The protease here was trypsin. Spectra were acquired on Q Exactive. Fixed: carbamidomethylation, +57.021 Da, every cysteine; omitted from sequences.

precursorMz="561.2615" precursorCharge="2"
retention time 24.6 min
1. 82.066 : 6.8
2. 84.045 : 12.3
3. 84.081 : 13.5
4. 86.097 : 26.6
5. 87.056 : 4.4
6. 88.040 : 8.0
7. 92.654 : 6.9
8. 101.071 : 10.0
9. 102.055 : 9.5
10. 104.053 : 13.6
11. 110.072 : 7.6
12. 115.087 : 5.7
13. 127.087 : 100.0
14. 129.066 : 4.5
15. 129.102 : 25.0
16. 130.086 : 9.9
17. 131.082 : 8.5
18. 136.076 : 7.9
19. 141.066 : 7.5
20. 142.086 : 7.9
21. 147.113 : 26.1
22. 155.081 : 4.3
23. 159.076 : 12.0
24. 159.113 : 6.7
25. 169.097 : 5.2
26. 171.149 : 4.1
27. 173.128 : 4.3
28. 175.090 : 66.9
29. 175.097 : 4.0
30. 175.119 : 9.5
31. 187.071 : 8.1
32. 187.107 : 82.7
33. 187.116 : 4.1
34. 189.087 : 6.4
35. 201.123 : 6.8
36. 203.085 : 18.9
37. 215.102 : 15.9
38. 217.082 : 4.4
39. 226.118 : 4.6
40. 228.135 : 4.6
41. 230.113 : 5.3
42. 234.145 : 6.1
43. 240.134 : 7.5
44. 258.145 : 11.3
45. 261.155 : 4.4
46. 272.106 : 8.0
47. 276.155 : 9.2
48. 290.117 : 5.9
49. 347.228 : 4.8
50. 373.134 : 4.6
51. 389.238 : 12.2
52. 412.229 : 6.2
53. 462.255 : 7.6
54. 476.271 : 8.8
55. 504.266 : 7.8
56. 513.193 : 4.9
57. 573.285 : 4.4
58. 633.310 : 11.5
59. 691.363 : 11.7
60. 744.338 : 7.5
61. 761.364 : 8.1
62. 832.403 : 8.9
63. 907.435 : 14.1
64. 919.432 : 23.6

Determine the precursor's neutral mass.
Mass (neutral) 1120.508 Da, computed as (m/z − 1.00728) × 2.

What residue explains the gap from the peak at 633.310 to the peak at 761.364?
Taking the difference yields 128.054, in agreement with glutamine (Q), residue mass 128.059.

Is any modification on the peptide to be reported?
No modifications to list.

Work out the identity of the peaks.
147.113 (y1 +K); 276.155 (y2 +E); 389.238 (y3 +L); 504.266 (y4 +D); 633.310 (y5 +E); 761.364 (y6 +Q); 832.403 (y7 +A); 919.432 (y8 +S); 203.085 (b2 +AM); 290.117 (b3 +S); 129.102 (y1-H2O); 130.086 (y1-NH3); 258.145 (y2-H2O); 744.338 (y6-NH3); 272.106 (b3-H2O); 175.090 (a2); 373.134 (internal QED); 84.045 (immonium E-H2O); 84.081 (immonium K-NH3); 86.097 (immonium L/I); 88.040 (immonium D); 101.071 (immonium Q); 102.055 (immonium E); 104.053 (immonium M)

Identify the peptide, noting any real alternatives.
AMSAQEDLEK, 99%